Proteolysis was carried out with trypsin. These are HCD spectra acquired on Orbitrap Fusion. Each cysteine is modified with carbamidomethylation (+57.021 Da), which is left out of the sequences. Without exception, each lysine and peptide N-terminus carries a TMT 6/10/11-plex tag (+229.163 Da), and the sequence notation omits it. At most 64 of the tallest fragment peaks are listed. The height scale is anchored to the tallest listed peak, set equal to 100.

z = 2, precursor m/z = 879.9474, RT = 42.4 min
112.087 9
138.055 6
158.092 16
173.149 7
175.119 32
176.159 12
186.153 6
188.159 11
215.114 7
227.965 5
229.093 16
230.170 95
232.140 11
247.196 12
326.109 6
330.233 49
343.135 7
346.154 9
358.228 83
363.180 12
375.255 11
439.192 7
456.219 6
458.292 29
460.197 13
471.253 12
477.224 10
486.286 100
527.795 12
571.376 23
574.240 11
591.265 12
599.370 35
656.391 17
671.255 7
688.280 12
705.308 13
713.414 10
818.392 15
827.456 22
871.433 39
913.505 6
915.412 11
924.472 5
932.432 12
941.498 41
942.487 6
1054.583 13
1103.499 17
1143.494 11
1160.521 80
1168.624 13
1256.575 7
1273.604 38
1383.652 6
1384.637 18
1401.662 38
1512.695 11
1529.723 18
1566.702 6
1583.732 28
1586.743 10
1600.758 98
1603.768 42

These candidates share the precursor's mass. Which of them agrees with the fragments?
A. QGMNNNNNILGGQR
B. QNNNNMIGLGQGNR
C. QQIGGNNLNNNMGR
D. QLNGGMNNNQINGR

QQIGGNNLNNNMGR, labeled C. Number of matched b and y ions: 3 for A, 3 for B, 21 for C and 4 for D.

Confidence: 99%
Peak labels:
* 175.119 = y1 +R
* 232.140 = y2 +G
* 363.180 = y3 +M
* 477.224 = y4 +N
* 591.265 = y5 +N
* 705.308 = y6 +N
* 818.392 = y7 +L
* 932.432 = y8 +N
* 1103.499 = y10 +GN
* 1160.521 = y11 +G
* 1273.604 = y12 +I
* 1401.662 = y13 +Q
* 358.228 = b1 +Q
* 486.286 = b2 +Q
* 599.370 = b3 +I
* 656.391 = b4 +G
* 713.414 = b5 +G
* 827.456 = b6 +N
* 941.498 = b7 +N
* 1054.583 = b8 +L
* 1168.624 = b9 +N
* 158.092 = y1-NH3
* 215.114 = y2-NH3
* 346.154 = y3-NH3
* 460.197 = y4-NH3
* 574.240 = y5-NH3
* 688.280 = y6-NH3
* 915.412 = y8-NH3
* 1143.494 = y11-NH3
* 1256.575 = y12-NH3
* 1384.637 = y13-NH3
* 924.472 = b7-NH3
* 330.233 = a1
* 458.292 = a2
* 571.376 = a3
* 913.505 = a7
* 871.433 = precursor-NH3²⁺
* 229.093 = int NN
* 343.135 = int NNN
* 456.219 = int NNLN
* 112.087 = imm. R-NH3
* 230.170 = whole tag